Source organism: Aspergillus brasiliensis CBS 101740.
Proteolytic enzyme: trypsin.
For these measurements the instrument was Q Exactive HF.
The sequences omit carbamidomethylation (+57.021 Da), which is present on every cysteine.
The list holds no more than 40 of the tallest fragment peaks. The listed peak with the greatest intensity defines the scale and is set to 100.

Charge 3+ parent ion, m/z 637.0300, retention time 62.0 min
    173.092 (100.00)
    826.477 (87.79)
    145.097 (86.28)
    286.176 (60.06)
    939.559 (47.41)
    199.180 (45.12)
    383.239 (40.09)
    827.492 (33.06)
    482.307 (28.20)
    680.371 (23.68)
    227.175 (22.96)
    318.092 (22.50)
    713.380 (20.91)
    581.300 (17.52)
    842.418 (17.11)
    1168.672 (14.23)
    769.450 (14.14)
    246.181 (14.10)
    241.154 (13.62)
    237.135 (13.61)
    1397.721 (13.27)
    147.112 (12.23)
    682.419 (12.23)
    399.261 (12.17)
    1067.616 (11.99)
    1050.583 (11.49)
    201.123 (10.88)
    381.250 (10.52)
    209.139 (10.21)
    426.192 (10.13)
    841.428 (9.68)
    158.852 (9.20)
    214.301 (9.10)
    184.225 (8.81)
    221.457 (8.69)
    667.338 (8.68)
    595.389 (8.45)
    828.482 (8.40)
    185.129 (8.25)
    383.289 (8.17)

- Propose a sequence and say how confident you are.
  TALLLDNTQLGSSIVHVK (99%)

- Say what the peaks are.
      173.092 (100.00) [b2+]
    826.477 (87.79) [y8+]
    145.097 (86.28) [a2+]
    286.176 (60.06) [b3+]
    939.559 (47.41) [y9+]
    199.180 (45.12) [internal-LL-CO]
    383.239 (40.09) [y3+]
    827.492 (33.06) [unassigned]
    482.307 (28.20) [y4+]
    680.371 (23.68) [unassigned]
    227.175 (22.96) [internal-LL]
    318.092 (22.50) [unassigned]
    713.380 (20.91) [unassigned]
    581.300 (17.52) [unassigned]
    842.418 (17.11) [unassigned]
    1168.672 (14.23) [y11+]
    769.450 (14.14) [y7+]
    246.181 (14.10) [y2+]
    241.154 (13.62) [unassigned]
    237.135 (13.61) [internal-VH]
    1397.721 (13.27) [unassigned]
    147.112 (12.23) [y1+]
    682.419 (12.23) [y6+]
    399.261 (12.17) [b4+]
    1067.616 (11.99) [y10+]
    1050.583 (11.49) [y10-NH3+]
    201.123 (10.88) [internal-SI]
    381.250 (10.52) [b4-H2O+]
    209.139 (10.21) [internal-VH-CO]
    426.192 (10.13) [unassigned]
    841.428 (9.68) [unassigned]
    158.852 (9.20) [unassigned]
    214.301 (9.10) [unassigned]
    184.225 (8.81) [unassigned]
    221.457 (8.69) [unassigned]
    667.338 (8.68) [unassigned]
    595.389 (8.45) [y5+]
    828.482 (8.40) [unassigned]
    185.129 (8.25) [internal-AL]
    383.289 (8.17) [unassigned]

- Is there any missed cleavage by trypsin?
  Missed cleavages: none.

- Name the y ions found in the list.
  y1, y2, y3, y4, y5, y6, y7, y8, y9, y10 and y11.

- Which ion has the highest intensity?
  It is b2+ at m/z 173.092: the first 2 residues (TA), charge 1+.

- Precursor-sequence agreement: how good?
  The theoretical value, m/z 637.0300, yields a relative error of +0.1 ppm.